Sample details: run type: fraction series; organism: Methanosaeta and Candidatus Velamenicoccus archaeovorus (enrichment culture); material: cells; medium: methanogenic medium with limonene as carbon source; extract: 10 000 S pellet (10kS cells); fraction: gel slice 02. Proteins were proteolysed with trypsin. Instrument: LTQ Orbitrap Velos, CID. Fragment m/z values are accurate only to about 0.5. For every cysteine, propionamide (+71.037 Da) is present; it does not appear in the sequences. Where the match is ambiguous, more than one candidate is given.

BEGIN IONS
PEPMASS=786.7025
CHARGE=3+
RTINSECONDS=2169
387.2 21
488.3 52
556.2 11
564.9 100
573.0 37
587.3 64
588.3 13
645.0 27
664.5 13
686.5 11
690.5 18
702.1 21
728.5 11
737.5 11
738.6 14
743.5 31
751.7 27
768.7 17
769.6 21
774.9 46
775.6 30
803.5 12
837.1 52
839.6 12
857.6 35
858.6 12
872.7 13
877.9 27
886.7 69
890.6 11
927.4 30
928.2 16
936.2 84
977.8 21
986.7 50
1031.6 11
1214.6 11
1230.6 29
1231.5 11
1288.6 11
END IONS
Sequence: TGSSGYQTTQNYGGVNGVVTPDR
ID confidence: good, 90%
Elemental formula: C98H152N30O38
Monoisotopic mass: 2357.0884 Da
Precursor error: -1.1 ppm
Bond coverage: 10 of 22
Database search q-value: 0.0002
Peak labels:
m/z 387.2: y3 +PDR
m/z 488.3: y4 +T
m/z 587.3: y5 +V
m/z 686.5: y6 +V
m/z 743.5: y7 +G
m/z 857.6: y8 +N
m/z 738.6: y14^2+
m/z 839.6: y16^2+ +TT
m/z 1288.6: b12
m/z 645.0: b12^2+
m/z 702.1: b14^2+ +GG
m/z 751.7: b15^2+ +V
m/z 837.1: b17^2+ +NG
m/z 886.7: b18^2+ +V
m/z 936.2: b19^2+ +V
m/z 986.7: b20^2+ +T
m/z 664.5: b13-H2O^2+
m/z 588.3: y5 isotope
m/z 858.6: y8 isotope